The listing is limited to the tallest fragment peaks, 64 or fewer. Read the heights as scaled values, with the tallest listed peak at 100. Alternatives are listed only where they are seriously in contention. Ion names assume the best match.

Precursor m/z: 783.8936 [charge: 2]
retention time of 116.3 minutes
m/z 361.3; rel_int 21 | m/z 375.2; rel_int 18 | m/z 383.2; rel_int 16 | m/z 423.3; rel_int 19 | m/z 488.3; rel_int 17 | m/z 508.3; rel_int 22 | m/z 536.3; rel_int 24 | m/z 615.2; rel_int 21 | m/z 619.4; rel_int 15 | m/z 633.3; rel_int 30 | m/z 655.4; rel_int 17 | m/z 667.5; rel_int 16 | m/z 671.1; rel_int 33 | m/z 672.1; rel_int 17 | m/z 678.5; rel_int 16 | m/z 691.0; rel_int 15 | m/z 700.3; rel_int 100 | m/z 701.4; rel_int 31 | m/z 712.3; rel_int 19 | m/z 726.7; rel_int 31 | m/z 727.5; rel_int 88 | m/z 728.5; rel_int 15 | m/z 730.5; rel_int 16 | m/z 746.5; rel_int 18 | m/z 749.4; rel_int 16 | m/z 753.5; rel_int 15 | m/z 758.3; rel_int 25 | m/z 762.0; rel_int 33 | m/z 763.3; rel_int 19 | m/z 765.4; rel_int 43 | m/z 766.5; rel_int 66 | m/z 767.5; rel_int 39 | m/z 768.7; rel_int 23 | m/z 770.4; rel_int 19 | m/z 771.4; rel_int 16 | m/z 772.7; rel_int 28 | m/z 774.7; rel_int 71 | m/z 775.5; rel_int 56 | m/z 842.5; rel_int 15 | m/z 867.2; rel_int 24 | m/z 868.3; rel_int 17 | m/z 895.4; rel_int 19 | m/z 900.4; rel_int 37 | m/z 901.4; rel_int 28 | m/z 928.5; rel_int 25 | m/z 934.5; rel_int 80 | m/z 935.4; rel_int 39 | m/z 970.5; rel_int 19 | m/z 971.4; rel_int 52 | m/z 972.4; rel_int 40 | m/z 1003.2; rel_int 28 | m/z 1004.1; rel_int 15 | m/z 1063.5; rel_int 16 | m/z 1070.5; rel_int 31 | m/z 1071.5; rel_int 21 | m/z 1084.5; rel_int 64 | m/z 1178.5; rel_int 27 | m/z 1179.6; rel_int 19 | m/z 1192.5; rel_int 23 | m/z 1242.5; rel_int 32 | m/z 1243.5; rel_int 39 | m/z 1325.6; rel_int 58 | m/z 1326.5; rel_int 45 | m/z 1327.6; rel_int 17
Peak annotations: 375.2 is y3+ | 488.3 is y4+ | 700.3 is y6+ | 934.5 is y8+ | 1063.5 is y9+ | 1178.5 is y10+ | 1325.6 is y11+ | 727.5 is y12++ | 633.3 is b5+ | 867.2 is b7+ | 1192.5 is b10+ | 770.4 is y7-NH3+ | 615.2 is b5-H2O+ | 361.3 is a3+ | 774.7 is precursor-H2O++ | 701.4 is y6+ 13C | 868.3 is b7+ 13C | 935.4 is y8+ 13C | 1179.6 is y10+ 13C | 1326.5 is y11+ 13C
Peptide candidates:
#1 IQFDEFSPDITVR | 99%
Modified residues: none
Monoisotopic mass: 1565.7726 Da
Error: +0.0 ppm
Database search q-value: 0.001
Observed mass: 1565.773 Da
Order taken from the database: F6-S7, P8-D9, T11-R13

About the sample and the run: Derived from Magallana gigas. Conditions of this sample: material: gill mitochondria; extract: phosphoprotein-enriched mitochondrial proteins. Peptides were generated by digestion with trypsin. Fragmentation was done with CID. Fragment masses are of low resolution, good to about 0.5 m/z.